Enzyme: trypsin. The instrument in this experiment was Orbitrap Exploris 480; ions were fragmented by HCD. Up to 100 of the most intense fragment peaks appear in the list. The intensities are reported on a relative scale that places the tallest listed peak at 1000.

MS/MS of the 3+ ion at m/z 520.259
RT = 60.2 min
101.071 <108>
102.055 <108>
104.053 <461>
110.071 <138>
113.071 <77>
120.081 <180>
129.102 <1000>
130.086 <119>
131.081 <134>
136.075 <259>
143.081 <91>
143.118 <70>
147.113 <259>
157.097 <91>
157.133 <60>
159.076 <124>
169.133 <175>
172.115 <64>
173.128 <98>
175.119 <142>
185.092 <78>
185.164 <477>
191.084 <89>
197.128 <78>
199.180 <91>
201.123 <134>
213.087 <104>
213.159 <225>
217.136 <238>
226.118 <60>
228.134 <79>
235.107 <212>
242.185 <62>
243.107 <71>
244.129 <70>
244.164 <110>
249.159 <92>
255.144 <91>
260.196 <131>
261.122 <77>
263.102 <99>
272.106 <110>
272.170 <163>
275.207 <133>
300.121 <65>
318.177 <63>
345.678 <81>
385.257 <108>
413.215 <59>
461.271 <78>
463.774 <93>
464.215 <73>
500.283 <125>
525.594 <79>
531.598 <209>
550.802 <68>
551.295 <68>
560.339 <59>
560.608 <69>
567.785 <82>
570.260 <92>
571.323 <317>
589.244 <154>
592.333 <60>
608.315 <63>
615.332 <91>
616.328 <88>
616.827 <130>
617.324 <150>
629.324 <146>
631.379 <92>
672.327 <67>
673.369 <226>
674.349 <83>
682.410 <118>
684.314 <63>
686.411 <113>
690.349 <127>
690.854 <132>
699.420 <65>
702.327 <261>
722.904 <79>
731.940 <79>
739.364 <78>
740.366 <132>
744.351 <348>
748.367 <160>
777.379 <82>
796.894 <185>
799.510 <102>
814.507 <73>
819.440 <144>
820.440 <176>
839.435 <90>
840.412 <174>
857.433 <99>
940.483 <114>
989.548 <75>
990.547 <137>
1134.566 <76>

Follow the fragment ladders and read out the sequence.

Precursor (3+) at m/z 520.259: neutral mass 1557.755 Da.

The y ladder begins at 19.018 (water plus a proton) and is read from the C-terminus:
y1 175.119: +156.101 = R
y2 272.170: +97.051 = P
y3 385.257: +113.087 = L/I
y4 500.283: +115.026 = D
y5 629.324: +129.041 = E
y6 744.351: +115.027 = D
y7 857.433: +113.082 = L/I
Subtract the last y ion from the whole peptide (MH+): 701.33 = an unread stretch

The b series goes from the N-terminus, and its starting value is a proton (1.007):
b2 244.129: +243.122 = a gap, perhaps D + K, or R + S
b(n) 589.244: +345.115 = an unread stretch
b(n) 702.327: +113.083 = L/I

Together the steps give <gap 243.122><gap 345.115>LLDEDLPR, with each open stretch written as its mass. Read L as L or I.

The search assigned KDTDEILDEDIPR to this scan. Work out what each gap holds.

KD accounts for the 243.122 gap (calc. 243.122).
TDE accounts for the 345.115 gap (calc. 345.117).
Its calculated mass is 1557.752 Da, and the precursor gives 1557.755.

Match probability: 0.99
Fragment annotation:
ion	m/z
y6	744.35
b6	702.33
y7-NH3	840.41
y2	272.17
b5	589.24
y5	629.32
y1	175.12
y4	500.28
imm E	102.06
y3	385.26
y7	857.43
y2-NH3	255.14
b2	244.13
b6-H2O	684.31
b2-H2O	226.12
Probably co-isolated: IVINQGLGMAVADKK, 3+, precursor 519.63. Ions: y1 147.11, b2 213.16, y2 275.21, y4 461.27, y5 560.34, y6 631.38, y8 819.44, y10 989.55